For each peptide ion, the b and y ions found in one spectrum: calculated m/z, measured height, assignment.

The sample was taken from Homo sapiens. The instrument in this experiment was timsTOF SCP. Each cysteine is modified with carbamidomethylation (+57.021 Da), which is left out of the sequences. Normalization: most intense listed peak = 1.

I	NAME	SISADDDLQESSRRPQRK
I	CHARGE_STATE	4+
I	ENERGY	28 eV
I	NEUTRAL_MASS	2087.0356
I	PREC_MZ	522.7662
#mass, I(rel), ion
636.350, 1.000, y10^2
507.799, 0.901, y8^2
288.155, 0.725, b3
750.406, 0.648, y12^2
865.432, 0.571, y14^2
572.321, 0.472, y9^2
528.325, 0.330, y4
692.892, 0.297, y11^2

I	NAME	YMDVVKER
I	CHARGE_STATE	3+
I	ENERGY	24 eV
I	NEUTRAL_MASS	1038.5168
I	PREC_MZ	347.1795
#mass, I(rel), ion
531.325, 1.000, y4
410.138, 0.759, b3
432.257, 0.500, y3
630.393, 0.500, y5
745.420, 0.155, y6

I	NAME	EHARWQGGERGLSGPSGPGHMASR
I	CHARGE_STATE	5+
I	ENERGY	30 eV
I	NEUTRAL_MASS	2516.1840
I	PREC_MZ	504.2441
#mass, I(rel), ion
333.188, 1.000, y3
464.229, 0.860, y4
689.342, 0.845, b12^2
570.764, 0.589, y12^2
378.185, 0.550, y7^2
627.306, 0.550, y13^2
601.287, 0.542, y5
450.211, 0.535, y9^2
526.239, 0.512, b9^2
761.369, 0.457, b14^2
301.147, 0.442, y5^2
406.695, 0.442, y8^2
658.309, 0.426, y6
527.248, 0.403, y11^2
899.415, 0.364, y9
655.817, 0.326, y14^2
267.109, 0.256, b2
808.385, 0.225, b6
755.362, 0.147, y7